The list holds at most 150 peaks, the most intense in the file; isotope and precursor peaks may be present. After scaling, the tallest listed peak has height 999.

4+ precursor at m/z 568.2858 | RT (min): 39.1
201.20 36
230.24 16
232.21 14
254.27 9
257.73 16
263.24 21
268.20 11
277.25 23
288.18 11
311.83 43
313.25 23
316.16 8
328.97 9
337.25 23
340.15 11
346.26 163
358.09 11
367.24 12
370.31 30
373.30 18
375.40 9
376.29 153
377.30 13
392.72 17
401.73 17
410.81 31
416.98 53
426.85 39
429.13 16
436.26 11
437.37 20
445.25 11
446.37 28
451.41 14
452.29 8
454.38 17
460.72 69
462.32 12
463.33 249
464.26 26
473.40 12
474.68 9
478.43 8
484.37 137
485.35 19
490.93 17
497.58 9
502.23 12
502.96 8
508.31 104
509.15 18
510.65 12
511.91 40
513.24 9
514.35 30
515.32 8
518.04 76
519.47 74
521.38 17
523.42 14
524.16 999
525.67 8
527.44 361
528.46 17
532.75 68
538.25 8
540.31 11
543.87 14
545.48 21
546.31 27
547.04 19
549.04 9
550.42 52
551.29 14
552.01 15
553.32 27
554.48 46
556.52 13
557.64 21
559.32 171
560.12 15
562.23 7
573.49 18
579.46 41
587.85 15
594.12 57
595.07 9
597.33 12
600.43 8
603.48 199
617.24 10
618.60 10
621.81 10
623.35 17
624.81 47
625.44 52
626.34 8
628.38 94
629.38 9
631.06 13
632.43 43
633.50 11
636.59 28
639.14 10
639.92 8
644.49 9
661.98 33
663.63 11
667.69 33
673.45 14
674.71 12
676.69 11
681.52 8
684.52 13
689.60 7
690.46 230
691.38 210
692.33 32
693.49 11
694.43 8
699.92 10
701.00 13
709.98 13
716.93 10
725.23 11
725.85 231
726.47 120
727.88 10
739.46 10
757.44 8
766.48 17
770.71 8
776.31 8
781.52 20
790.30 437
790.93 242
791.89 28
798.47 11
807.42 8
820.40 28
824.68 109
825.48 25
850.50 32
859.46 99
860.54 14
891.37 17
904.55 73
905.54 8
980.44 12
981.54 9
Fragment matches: 790.30 [b12++], 527.44 [b12+++], 463.33 [y2], 725.85 [b11++], 690.46 [b10++], 603.48 [b13+++], 559.32 [b8++], 346.26 [y3++], 376.29 [y1], 484.37 [b11+++], 859.46 [y12++], 904.55 [b13++], 624.81 [b9++], 820.40 [y4], 553.32 [b3], 464.26 [y2 iso1], 377.30 [y1 iso1]
Candidates, best first:
- [TMT6plex]-HSVGELQHMMAEC[Nethylmaleimide]SK[TMT6plex] (confident)
Intensity explained: 38% | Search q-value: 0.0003 | Protein: Carnitine O-palmitoyltransferase 2, mitochondrial (Cpt2, P52825) | Location: 523-537

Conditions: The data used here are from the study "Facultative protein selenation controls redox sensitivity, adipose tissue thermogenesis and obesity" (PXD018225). Biological source: Mus musculus. Enzyme used for proteolysis: trypsin. Instrument used: LTQ Orbitrap Velos. Fragmentation used: CID. Fragments were measured at unit resolution, so match them within 0.5 m/z.